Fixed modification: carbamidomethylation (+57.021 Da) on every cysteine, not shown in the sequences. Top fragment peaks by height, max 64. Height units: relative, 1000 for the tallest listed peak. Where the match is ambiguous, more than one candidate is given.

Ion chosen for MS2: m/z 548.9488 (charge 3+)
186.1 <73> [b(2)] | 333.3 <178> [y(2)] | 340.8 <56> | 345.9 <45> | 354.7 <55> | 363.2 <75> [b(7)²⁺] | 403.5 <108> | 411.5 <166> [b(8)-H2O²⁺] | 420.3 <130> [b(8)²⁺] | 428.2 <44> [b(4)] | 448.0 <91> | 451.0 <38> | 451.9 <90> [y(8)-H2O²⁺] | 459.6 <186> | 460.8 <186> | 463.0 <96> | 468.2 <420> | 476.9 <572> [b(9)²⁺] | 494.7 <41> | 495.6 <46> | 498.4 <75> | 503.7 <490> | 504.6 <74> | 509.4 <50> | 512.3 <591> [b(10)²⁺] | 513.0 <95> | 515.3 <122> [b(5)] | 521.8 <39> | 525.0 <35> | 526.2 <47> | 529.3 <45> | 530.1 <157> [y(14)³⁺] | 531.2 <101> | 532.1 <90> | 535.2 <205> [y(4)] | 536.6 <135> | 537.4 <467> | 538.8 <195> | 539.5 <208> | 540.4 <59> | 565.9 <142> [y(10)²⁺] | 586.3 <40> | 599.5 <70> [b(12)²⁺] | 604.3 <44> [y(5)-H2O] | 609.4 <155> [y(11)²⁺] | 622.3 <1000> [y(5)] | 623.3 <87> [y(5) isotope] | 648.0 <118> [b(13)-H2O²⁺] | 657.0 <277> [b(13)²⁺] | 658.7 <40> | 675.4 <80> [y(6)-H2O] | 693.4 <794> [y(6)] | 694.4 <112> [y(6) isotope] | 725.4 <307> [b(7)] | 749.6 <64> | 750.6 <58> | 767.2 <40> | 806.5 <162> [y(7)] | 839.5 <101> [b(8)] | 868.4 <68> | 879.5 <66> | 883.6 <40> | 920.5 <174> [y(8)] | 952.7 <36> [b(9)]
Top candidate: GKNQSPINLASSDWK (0.99)
Theoretical neutral mass: 1643.8267 Da | Mass error: -1.3 ppm | Share of listed intensity explained: 60% | Observed mass: 1643.825 Da | Order not shown by the fragments: N3-Q4, P6-I7, W14-K15

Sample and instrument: Origin (species): Verticillium longisporum. Protein digestion was performed with trypsin. The peptide ions were fragmented by CID; the mass spectrometer was LTQ Orbitrap Velos. Fragment tolerance: 0.5 m/z.